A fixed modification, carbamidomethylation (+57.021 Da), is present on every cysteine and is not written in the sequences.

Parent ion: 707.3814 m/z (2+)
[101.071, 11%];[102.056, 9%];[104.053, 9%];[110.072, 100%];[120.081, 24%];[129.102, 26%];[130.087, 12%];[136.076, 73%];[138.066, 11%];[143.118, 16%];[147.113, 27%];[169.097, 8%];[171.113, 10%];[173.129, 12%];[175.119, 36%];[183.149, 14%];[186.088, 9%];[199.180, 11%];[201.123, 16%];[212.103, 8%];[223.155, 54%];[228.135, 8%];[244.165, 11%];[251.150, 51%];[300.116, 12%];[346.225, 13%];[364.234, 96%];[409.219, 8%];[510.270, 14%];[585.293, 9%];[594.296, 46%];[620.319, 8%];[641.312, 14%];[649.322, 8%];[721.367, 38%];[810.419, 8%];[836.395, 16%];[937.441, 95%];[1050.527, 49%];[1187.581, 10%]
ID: LLHITDTGVGMTR 99%
Theoretical neutral mass: 1412.7446 Da
Share of listed intensity explained: 64%
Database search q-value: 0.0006
Protein: Endoplasmin homolog (enpl-1, Q22235)
Location: 132-144
Taxon: Caenorhabditis elegans
Precursor neutral mass: 1412.748 Da
Order not fixed by the main ion series: G8-T12
Peak labels: 104.053: immonium M; 110.072: immonium H; 175.119: y1; 199.180: a2; 223.155: int LH-CO; 251.150: int LH; 346.225: b3-H2O; 364.234: b3; 585.293: y11-H2O²⁺; 594.296: y11²⁺; 620.319: y6; 721.367: y7; 836.395: y8; 937.441: y9; 1050.527: y10; 1187.581: y11

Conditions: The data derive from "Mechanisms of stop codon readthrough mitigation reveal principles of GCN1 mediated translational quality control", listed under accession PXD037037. The study's record names Caenorhabditis elegans and Homo sapiens. enzyme=trypsin. Fragmentation by HCD; spectra measured on Q Exactive HF.